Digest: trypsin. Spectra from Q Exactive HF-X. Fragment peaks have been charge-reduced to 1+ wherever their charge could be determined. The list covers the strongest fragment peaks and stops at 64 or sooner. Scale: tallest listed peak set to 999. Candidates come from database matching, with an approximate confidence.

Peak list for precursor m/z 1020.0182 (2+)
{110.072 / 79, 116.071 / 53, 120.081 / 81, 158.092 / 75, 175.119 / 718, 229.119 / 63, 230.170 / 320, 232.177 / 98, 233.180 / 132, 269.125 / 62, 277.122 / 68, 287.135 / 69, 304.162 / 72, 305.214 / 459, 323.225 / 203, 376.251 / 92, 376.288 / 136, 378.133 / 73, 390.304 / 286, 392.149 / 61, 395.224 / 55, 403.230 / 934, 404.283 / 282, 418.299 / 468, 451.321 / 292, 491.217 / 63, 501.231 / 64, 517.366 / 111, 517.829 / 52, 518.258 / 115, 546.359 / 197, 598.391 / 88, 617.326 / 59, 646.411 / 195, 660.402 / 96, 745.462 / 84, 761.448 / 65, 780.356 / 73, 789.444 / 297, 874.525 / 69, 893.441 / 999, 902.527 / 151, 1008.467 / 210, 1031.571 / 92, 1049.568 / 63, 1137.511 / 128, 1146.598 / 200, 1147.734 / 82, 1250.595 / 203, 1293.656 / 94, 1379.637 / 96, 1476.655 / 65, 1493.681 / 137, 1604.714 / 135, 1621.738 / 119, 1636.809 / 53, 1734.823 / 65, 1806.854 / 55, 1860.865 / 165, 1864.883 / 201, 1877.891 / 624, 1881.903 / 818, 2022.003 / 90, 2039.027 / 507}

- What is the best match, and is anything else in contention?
  [TMTpro]-LQNEIEDLM[Dioxidation]VDVER (0.90)

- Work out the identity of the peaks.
  - y1-NH3, 158.092
- y1, 175.119
- DL internal, 229.119
- LM[Dioxidation] internal, 277.122
- y2-NH3, 287.135
- y2, 304.162
- whole tag, 305.214
- M[Dioxidation]VD internal, 378.133
- a1, 390.304
- DLM[Dioxidation] internal, 392.149
- y3, 403.230
- b1, 418.299
- DLM[Dioxidation]V internal, 491.217
- y4-NH3, 501.231
- y4, 518.258
- b2, 546.359
- y5, 617.326
- b3, 660.402
- a4, 761.448
- y6, 780.356
- b4, 789.444
- y7, 893.441
- b5, 902.527
- y8, 1008.467
- b6, 1031.571
- y9, 1137.511
- b7, 1146.598
- y10, 1250.595
- y11, 1379.637
- y12-NH3, 1476.655
- y12, 1493.681
- y13-NH3, 1604.714
- y13, 1621.738
- b11, 1636.809
- parent, 2039.027

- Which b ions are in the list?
  b1, b2, b3, b4, b5, b6, b7 and b11.

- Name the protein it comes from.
  Myosin-6 (MYH6, P13533), residues 1423 to 1436; it is shared, with other genes numbering 1.